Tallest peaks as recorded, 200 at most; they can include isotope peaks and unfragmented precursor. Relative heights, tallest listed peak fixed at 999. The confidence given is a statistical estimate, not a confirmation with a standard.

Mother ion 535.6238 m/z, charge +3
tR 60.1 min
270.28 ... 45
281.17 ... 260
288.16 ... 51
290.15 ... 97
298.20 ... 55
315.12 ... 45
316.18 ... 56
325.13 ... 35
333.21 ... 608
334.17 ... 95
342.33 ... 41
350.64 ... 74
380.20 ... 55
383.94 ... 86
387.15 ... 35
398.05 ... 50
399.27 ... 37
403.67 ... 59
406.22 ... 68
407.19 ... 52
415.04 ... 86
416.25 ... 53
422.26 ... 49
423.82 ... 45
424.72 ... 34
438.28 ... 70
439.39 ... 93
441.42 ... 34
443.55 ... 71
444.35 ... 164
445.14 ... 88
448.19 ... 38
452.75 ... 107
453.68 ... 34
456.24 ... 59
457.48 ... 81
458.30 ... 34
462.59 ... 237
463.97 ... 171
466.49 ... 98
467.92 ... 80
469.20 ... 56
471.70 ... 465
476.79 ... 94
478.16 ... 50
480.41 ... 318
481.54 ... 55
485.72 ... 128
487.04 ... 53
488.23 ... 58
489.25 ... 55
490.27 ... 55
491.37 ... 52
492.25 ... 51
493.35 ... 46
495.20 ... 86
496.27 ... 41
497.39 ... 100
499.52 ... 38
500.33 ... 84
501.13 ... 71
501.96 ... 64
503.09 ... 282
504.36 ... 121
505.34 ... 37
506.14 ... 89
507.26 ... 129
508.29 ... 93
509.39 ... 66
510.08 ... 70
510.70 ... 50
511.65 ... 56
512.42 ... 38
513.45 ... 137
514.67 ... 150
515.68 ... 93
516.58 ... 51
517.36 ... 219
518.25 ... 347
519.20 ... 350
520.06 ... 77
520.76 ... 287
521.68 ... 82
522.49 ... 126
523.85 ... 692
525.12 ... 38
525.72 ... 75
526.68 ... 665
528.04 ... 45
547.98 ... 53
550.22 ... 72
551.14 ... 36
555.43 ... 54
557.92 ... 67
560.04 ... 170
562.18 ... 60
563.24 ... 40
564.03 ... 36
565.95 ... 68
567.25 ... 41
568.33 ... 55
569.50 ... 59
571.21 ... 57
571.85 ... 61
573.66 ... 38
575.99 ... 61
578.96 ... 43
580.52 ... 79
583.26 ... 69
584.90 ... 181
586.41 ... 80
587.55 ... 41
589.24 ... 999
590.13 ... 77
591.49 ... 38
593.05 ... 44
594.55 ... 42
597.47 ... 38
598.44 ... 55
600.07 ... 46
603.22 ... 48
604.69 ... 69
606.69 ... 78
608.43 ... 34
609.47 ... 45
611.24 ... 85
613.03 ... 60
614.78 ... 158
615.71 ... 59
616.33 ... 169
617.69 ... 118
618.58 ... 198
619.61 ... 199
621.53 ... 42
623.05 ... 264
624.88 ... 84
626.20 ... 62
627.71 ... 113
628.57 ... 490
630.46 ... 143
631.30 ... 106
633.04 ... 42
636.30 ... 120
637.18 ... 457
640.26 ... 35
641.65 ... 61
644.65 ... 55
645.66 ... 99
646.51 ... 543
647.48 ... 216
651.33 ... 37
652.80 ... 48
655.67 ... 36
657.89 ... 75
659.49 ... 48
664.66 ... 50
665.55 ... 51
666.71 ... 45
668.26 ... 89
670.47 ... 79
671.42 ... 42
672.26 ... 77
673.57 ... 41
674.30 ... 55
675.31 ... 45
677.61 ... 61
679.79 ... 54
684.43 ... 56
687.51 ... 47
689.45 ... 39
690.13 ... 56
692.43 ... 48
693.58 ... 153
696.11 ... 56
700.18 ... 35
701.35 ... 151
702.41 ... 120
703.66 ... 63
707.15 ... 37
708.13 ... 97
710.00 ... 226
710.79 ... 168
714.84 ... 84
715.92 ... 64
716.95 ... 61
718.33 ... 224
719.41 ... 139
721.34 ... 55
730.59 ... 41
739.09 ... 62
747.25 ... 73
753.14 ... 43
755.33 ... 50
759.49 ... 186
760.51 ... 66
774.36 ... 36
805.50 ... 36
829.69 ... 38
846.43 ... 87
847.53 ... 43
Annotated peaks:
333.21: y2
646.51: y5
759.49: y6
456.24: b3
718.33: b5
846.43: b6
480.41: b7^2
637.18: b10^2
444.35: y7^2 or y3-H2O
647.48: y5 isotope
760.51: y6 isotope
847.53: b6 isotope
Sequence: [Carbamidomethyl]-QRNFDKILAEWK
Certainty: uncertain, 40%
Alternatives: -

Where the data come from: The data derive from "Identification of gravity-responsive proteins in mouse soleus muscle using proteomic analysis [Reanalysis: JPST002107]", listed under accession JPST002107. The sample was prepared from Mus musculus. Proteomic study of mouse soleus muscle under altered gravity (spaceflight, hypergravity and hindlimb unloading) to find gravity-responsive proteins linked to muscle and bone loss. Muscles from male C57BL/6J mice were analysed against matched controls, and soluble and insoluble protein fractions appear to have been measured separately. Protease for the digest: trypsin. Spectra were recorded on LTQ Orbitrap Elite using CID fragmentation. MS2 resolution: low (0.5 m/z tolerance).